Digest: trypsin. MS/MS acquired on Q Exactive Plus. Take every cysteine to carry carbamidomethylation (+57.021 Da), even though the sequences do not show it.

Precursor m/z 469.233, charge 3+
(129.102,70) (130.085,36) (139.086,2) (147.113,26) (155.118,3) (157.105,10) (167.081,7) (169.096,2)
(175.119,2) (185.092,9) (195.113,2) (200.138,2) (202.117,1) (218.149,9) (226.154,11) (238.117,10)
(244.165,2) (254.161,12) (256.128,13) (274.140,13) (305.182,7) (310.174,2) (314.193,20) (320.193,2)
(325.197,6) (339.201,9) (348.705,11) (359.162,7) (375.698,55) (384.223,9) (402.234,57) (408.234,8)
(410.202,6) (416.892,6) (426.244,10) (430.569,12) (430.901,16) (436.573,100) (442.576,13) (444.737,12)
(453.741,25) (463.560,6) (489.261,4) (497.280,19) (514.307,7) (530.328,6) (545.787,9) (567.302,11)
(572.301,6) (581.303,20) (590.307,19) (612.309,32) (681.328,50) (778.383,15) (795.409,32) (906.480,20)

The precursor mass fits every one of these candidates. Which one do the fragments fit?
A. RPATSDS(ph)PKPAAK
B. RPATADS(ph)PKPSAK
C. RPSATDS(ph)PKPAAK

Best fit: B

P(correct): 0.99
Peak identities: 129.102 = y1-H2O | 130.085 = y1-NH3 | 147.113 = y1 | 167.081 = int(PS-H2O) | 169.096 = int(PA) | 185.092 = int(PS) | 200.138 = y2-H2O | 218.149 = y2 | 226.154 = int(PK) | 238.117 = int(PSA-H2O) | 254.161 = b2 | 256.128 = int(PSA) | 305.182 = y3 | 314.193 = y6++ | 325.197 = b3 | 348.705 = y7-H3PO4++ | 384.223 = y4-H2O | 402.234 = y4 | 408.234 = b4-H2O | 426.244 = b4 | 436.573 = precursor-H3PO4+++ | 453.741 = b9-H3PO4++ | 463.560 = precursor-NH3+++ | 497.280 = b5 | 530.328 = y5 | 545.787 = b11-H3PO4++ | 581.303 = b12-H3PO4++ | 612.309 = b6 | 681.328 = b7-H3PO4 | 778.383 = b8-H3PO4 | 906.480 = b9-H3PO4